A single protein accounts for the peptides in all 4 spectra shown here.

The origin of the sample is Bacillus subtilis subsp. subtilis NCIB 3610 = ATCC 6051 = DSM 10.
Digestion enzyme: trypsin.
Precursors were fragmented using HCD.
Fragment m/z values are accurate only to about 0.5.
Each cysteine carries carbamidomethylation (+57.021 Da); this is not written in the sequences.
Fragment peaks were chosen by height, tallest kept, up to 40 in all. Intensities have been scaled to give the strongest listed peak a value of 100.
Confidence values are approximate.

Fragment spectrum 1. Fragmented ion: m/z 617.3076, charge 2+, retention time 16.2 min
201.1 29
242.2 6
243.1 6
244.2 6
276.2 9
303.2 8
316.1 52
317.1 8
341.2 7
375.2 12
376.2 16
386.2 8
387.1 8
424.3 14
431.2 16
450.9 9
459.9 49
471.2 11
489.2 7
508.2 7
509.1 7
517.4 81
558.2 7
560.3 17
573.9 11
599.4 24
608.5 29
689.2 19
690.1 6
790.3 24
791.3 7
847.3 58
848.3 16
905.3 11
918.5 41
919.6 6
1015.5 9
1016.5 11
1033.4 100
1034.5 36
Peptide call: SIDAGTEEQRK
Estimated confidence: confident
Assignments: {"1033.4": "y_9+", "517.4": "y_9++", "847.3": "y_7+", "316.1": "b_3+", "459.9": "y_8++", "918.5": "y_8+", "1034.5": "y_9+ M+1", "201.1": "b_2+", "608.5": "p-H2O++", "790.3": "y_6+", "689.2": "y_5+", "560.3": "y_4+", "431.2": "y_3+", "848.3": "y_7+ M+1", "424.3": "y_7++", "1016.5": "y_9-NH3+", "573.9": "y_10++", "450.9": "y_8-H2O++", "1015.5": "y_9-H2O+", "387.1": "b_4+", "303.2": "y_2+", "791.3": "y_6+ M+1", "508.2": "y_9-H2O++", "919.6": "y_8+ M+1", "690.1": "y_5+ M+1"}

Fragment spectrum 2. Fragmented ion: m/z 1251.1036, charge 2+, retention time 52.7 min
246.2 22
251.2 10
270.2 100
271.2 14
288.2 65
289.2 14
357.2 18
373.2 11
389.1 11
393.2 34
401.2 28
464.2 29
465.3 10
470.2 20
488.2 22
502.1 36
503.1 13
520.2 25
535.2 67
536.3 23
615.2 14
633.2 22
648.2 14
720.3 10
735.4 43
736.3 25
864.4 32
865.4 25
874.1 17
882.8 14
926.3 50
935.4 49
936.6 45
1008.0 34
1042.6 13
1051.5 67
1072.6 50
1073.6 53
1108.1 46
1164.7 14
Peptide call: SSIISYSQSAFEEHAESIAAFAR
Estimated confidence: confident
Assignments: {"270.2": "b_3-H2O+", "1051.5": "y_19++", "535.2": "y_5+", "288.2": "b_3+", "926.3": "y_17++", "1072.6": "y_10+", "935.4": "y_9+", "735.4": "y_7+", "393.2": "y_3+", "864.4": "y_8+", "464.2": "y_4+", "401.2": "b_4+", "736.3": "y_7+ M+1", "536.3": "y_5+ M+1", "246.2": "y_2+", "633.2": "b_6-H2O+", "488.2": "b_5+", "470.2": "b_5-H2O+", "648.2": "y_6+", "882.8": "y_16++", "373.2": "a_4+", "465.3": "y_4+ M+1", "720.3": "b_7-H2O+"}

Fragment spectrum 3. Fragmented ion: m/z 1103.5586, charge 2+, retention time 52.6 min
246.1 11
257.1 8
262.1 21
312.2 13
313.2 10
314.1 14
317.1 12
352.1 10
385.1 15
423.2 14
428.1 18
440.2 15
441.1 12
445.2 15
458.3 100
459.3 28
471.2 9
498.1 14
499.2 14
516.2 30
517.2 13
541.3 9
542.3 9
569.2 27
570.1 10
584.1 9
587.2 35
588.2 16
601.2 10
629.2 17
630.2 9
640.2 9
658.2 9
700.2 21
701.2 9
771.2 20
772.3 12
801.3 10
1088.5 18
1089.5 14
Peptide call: MGGAQAIAALAYGTETIEPVDK
Estimated confidence: confident
Assignments: {"458.3": "y_4+", "587.2": "y_5+", "516.2": "b_6+", "459.3": "y_4+ M+1", "569.2": "y_5-H2O+", "262.1": "y_2+", "700.2": "b_8+ or y_6+", "771.2": "b_9+", "428.1": "b_5-NH3+", "1088.5": "y_10+", "629.2": "b_7+", "588.2": "y_5+ M+1", "440.2": "y_4-H2O+", "445.2": "b_5+", "499.2": "b_6-NH3+", "498.1": "b_6-H2O+", "1089.5": "y_10+ M+1", "517.2": "b_6+ M+1", "317.1": "b_4+", "772.3": "b_9+ M+1", "246.1": "b_3+", "570.1": "y_5-H2O+ M+1", "801.3": "y_7+", "601.2": "a_7+", "630.2": "b_7+ M+1"}

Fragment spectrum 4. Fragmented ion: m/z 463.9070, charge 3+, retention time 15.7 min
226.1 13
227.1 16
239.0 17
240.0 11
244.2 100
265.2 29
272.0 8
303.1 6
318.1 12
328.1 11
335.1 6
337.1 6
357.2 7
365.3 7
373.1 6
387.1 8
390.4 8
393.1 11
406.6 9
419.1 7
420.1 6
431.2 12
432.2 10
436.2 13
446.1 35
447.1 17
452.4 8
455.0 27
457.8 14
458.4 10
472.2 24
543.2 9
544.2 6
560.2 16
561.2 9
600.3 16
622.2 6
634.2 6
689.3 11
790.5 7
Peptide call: RSIDAGTEEQRK
Estimated confidence: confident
Assignments: {"244.2": "b_2+", "472.2": "b_4+", "227.1": "b_2-NH3+", "560.2": "y_4+", "600.3": "b_6+", "457.8": "p-H2O+++", "226.1": "b_2-H2O+", "431.2": "y_3+", "689.3": "y_5+", "406.6": "b_8-H2O++", "543.2": "b_5+", "357.2": "b_3+", "303.1": "y_2+", "622.2": "b_11++"}

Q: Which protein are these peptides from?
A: Histidinol dehydrogenase (hisD, O34651).

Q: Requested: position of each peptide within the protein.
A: RSIDAGTEEQRK (16-27), SIDAGTEEQRK (17-27), MGGAQAIAALAYGTETIEPVDK (181-202), SSIISYSQSAFEEHAESIAAFAR (385-407).

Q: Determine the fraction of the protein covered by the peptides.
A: Residue count: 57 covered of 427 total (13%).